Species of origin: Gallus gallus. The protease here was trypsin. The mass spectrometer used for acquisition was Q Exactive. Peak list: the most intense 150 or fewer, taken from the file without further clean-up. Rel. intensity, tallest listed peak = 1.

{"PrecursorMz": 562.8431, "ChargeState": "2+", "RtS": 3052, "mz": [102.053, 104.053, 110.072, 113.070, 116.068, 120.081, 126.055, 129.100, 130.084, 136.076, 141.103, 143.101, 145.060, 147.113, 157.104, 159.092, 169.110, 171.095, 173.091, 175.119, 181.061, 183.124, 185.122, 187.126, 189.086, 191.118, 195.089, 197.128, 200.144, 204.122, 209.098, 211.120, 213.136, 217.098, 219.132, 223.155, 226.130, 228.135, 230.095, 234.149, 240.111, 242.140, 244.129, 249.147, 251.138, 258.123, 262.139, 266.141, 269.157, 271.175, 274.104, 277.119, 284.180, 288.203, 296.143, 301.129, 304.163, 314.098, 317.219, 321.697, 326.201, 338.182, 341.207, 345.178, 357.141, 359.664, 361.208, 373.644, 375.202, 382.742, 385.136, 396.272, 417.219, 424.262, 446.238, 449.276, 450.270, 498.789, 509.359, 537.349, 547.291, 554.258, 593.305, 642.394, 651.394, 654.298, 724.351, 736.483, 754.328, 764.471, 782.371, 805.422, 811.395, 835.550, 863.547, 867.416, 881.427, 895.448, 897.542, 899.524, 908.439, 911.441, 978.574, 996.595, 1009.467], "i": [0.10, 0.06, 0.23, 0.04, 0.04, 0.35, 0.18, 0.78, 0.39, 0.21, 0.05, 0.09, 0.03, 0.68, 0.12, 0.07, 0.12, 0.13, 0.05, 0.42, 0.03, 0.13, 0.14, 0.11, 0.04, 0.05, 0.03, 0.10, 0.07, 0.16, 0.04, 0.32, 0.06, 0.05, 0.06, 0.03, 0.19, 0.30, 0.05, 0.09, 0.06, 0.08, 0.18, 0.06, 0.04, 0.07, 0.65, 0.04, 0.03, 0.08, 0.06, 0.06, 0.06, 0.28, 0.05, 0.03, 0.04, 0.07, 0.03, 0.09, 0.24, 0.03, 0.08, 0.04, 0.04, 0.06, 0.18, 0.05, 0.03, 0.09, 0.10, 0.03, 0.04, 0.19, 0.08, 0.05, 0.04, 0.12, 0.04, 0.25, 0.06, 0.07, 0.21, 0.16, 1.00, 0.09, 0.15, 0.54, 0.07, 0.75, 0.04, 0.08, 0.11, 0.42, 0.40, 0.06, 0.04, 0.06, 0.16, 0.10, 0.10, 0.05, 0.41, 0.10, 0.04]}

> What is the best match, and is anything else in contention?
ARPVINIVDK
Estimated confidence: 0.99

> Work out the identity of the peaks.
130.084 -> y1-NH3, 147.113 -> y1, 211.120 -> b2-NH3, 244.129 -> y2-H2O, 262.139 -> y2, 326.201 -> b6(2+), 361.208 -> y3, 382.742 -> b7(2+), 396.272 -> a4, 424.262 -> b4, 449.276 -> y8(2+), 509.359 -> a5, 537.349 -> b5, 651.394 -> b6, 736.483 -> a7, 764.471 -> b7, 835.550 -> a8, 863.547 -> b8, 897.542 -> y8, 978.574 -> b9

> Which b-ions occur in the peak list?
b4, b5, b6, b7, b8 and b9.

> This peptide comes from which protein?
Integrin subunit alpha 3 (ITGA3, A0A8V1A4I5), residues 447 to 456 (shared; other genes: 1).

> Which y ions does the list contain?
y1, y2, y3 and y8.

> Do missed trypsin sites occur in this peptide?
No.